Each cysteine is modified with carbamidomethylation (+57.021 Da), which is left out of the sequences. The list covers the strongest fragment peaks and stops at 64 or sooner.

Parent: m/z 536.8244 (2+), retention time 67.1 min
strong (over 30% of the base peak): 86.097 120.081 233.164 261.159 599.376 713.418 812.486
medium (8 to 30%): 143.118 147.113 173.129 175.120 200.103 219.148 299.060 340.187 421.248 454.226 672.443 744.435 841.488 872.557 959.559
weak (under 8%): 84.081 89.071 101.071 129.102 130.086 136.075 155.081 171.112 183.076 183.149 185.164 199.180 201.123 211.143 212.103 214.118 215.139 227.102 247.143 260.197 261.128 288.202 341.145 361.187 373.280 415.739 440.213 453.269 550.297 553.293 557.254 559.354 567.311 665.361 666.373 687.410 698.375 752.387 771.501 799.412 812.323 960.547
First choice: LFVNPELIK (0.99)
Elemental formula: C52H85N11O13 | Precursor error: +1.3 ppm | Intensity explained: 69% | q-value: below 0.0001 | From protein: PCI domain-containing protein (100115111, A0A7M7G9N7) | Residues: 310-318 | Species: Nasonia vitripennis | Stretches of unproven order: P5-E6
Peak labels:
immonium K-NH3	84.081
immonium L/I	86.097
immonium F	120.081
y1-H2O	129.102
y1-NH3	130.086
y1	147.113
int. NP	212.103
int. VN	214.118
int. FV-CO	219.148
int. PE	227.102
a2	233.164
int. FV	247.143
y2	260.197
b2	261.159
int. PEL	340.187
int. NPE	341.145
int. FVN	361.187
y3	373.280
int. VNPE	440.213
int. PELI	453.269
int. NPEL	454.226
y5	599.376
y6	713.418
y7	812.486
y8	959.559

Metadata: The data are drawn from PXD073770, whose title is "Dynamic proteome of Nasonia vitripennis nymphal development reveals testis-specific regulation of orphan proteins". Sample species: Nasonia vitripennis. Digestion: trypsin. Spectrometer: Q Exactive HF.